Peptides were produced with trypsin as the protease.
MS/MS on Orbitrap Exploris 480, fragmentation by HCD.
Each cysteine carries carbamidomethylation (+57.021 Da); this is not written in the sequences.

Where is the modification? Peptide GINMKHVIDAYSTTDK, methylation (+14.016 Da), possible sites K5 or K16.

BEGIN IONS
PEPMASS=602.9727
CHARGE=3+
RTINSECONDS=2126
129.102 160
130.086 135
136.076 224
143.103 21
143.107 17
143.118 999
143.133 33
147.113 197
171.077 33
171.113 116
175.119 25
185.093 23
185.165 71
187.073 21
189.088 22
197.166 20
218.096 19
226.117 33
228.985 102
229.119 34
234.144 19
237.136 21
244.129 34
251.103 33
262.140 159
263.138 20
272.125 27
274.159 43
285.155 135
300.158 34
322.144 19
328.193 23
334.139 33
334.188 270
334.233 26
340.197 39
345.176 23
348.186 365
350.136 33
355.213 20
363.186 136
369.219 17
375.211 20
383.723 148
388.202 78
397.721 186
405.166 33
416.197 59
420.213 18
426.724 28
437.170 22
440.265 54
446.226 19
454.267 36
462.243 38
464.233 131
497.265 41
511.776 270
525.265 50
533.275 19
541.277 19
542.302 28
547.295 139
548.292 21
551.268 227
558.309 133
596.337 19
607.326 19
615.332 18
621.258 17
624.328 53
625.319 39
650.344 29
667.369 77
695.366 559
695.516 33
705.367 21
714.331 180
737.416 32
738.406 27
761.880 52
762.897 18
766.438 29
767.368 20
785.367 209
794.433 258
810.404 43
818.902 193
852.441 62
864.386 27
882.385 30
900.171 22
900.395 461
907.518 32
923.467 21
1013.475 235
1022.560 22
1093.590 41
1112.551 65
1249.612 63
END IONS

For b6++ at 348.186, b6+ at 695.366 and y8+ at 900.395, K5 gives a match and placement on K16 gives none. The location is K5: GINMK[Methyl]HVIDAYSTTDK.

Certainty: 0.90
Fragment ions: 143.118: a2+; 695.366: b6+; 900.395: y8+; 348.186: b6++; 511.776: b9++; 794.433: b7+; 1013.475: y9+; 551.268: y5+; 136.076: immonium Y; 785.367: y7+; 147.113: y1+; 818.902: y14++; 397.721: b7++; 714.331: y6+; 129.102: y1-H2O+; 262.140: y2+; 547.295: b10++; 363.186: y3+; 130.086: y1-NH3+; 285.155: b3+; 558.309: b5+; 464.233: y4+; 171.113: b2+; 388.202: a4+; 667.369: a6+; 1112.551: y10+; 1249.612: y11+; 416.197: b4+; 761.880: y13++; 274.159: internal MK[Methyl]; 1093.590: b10+; 454.267: b8++; 229.119: internal ID; 300.158: internal IDA; 244.129: y2-H2O+; 171.077: internal ST-H2O; 251.103: internal YS; 350.136: internal DAY; 907.518: b8+; 882.385: y8-H2O+; 766.438: a7+; 345.176: y3-H2O+; 437.170: internal DAYS; 189.088: internal ST; 237.136: internal HV; 187.073: internal DA; 541.277: b5-NH3+; 446.226: y4-H2O+